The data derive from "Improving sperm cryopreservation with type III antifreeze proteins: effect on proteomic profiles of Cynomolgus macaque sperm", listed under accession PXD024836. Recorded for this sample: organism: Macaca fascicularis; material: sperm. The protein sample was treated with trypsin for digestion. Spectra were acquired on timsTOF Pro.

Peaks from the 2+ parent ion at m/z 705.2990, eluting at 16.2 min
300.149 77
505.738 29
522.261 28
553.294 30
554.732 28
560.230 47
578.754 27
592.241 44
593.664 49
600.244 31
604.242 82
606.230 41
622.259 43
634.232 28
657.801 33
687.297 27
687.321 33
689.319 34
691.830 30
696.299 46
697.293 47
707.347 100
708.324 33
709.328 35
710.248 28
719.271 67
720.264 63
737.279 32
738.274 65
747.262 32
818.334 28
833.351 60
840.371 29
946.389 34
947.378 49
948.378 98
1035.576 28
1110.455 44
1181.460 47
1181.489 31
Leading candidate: VEAYN[Ammonia-loss]IDETC[Carbamidomethyl]GR (low)
Fragment assignments: 300.149 -> b3, 560.230 -> b5, 604.242 -> y5-H2O, 622.259 -> y5, 696.299 -> prec-H2O++, 719.271 -> y6-H2O, 720.264 -> y6-NH3, 737.279 -> y6, 833.351 -> y7-NH3, 947.378 -> y8, 1110.455 -> y9, 1181.489 -> y10